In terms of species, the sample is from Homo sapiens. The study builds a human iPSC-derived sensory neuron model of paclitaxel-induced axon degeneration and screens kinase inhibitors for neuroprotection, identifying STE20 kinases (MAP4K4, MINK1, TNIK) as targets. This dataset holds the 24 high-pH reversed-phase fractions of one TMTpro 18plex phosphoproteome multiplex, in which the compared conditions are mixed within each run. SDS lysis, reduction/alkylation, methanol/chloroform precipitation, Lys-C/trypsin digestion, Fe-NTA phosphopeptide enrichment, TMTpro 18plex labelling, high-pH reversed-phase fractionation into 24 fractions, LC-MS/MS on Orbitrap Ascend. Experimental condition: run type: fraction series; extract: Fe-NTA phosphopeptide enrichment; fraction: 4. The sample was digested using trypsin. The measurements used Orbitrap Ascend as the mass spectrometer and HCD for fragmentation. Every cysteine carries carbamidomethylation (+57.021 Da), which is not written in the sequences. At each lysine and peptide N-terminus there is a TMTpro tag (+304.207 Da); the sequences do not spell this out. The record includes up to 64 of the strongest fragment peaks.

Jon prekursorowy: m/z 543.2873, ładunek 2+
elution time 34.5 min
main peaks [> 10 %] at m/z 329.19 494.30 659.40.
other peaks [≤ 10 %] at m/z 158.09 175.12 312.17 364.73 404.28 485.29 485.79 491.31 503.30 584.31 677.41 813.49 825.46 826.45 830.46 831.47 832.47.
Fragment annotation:
- y1, 175.12
- y3, 329.19
- b1, 404.28
- b2, 491.31
- y1-17, 158.09
- y3-17, 312.17
- y6-98, 584.31
- b4-98, 659.40
- b6-98, 813.49
- parent-98(2+), 494.30
Matches: {"VSVS[+79.9663]PGR": 0.98}
Modified residues: phosphorylation on S4; Chemical formula: C37[13C]7H78N11[15N]2O16P; Calculated monoisotopic mass: 1084.5603 Da; Error: -0.2 ppm; Bond coverage: 4 of 6; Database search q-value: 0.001; From protein: Serine/arginine repetitive matrix protein 1 (SRRM1, Q8IYB3); Species: Homo sapiens